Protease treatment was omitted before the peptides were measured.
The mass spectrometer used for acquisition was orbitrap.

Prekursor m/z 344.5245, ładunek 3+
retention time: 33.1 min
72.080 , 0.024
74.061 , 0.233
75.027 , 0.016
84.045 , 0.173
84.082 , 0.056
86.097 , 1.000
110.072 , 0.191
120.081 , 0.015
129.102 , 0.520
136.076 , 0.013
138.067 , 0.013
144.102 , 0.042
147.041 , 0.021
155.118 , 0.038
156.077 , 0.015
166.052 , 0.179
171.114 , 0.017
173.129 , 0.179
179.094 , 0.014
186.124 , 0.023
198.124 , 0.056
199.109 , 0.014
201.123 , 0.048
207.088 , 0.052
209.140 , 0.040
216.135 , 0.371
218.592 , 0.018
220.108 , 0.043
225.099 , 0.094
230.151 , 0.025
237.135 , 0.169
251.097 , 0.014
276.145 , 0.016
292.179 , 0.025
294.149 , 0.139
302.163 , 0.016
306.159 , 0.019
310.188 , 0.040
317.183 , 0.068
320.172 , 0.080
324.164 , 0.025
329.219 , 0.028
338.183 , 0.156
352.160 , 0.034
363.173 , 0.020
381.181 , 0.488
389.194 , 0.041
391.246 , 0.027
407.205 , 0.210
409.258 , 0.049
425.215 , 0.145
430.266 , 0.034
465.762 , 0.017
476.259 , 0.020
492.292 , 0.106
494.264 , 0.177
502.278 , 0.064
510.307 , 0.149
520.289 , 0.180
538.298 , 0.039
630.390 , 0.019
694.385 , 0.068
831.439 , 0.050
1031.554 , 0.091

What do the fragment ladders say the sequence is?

The precursor ion at m/z 344.5245 carries charge 3+, so its neutral mass is 1030.552 Da.

y ions in order from the C-terminus, measured from water plus a proton (19.018):
y1 166.052: +147.034 = M(+15.99)
y2 294.149: +128.097 = K
y3 381.181: +87.032 = S
y4 494.264: +113.083 = L/I
y6 694.385: +200.121 = a gap (could be L/I + S, or T + V, in either order)
y7 831.439: +137.054 = H
Delta mass, final y ion to intact peptide (MH+): 200.12 = a gap (could be L/I + S, or T + V, in either order)

b ions: N-terminus first, starting mass one proton (1.007):
b2 201.123: +200.116 = a gap (could be L/I + S, or T + V, in either order)
b3 338.183: +137.060 = H
b4 425.215: +87.032 = S
b5 538.298: +113.083 = L/I

These singly charged ions give only part of the sequence: {200.116}HSLLSKM(ox). Read L as L or I.

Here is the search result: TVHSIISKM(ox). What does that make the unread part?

200.116 = TV (calculated 200.116)
Its calculated mass is 1030.548 Da, and the precursor gives 1030.552.

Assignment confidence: 0.99
Marked peaks: 72.080 (immonium V); 74.061 (a_1+); 84.082 (immonium K-NH3); 86.097 (immonium L/I); 110.072 (immonium H); 166.052 (y_1+); 173.129 (a_2+); 198.124 (SK-H2O internal); 201.123 (b_2+); 207.088 (HS-H2O internal); 209.140 (VH-CO internal); 216.135 (SK internal); 225.099 (HS internal); 230.151 (y_2-CH4SO+); 237.135 (VH internal); 294.149 (y_2+); 306.159 (VHS-H2O internal); 310.188 (a_3+); 317.183 (y_3-CH4SO+); 320.172 (b_3-H2O+); 324.164 (VHS internal); 329.219 (ISK internal); 338.183 (b_3+); 363.173 (y_3-H2O+); 381.181 (y_3+); 407.205 (b_4-H2O+); 425.215 (b_4+); 430.266 (y_4-CH4SO+); 465.762 (y_8++); 476.259 (y_4-H2O+); 494.264 (y_4+); 510.307 (a_5+); 520.289 (b_5-H2O+); 538.298 (b_5+); 694.385 (y_6+); 831.439 (y_7+); 1031.554 (p+)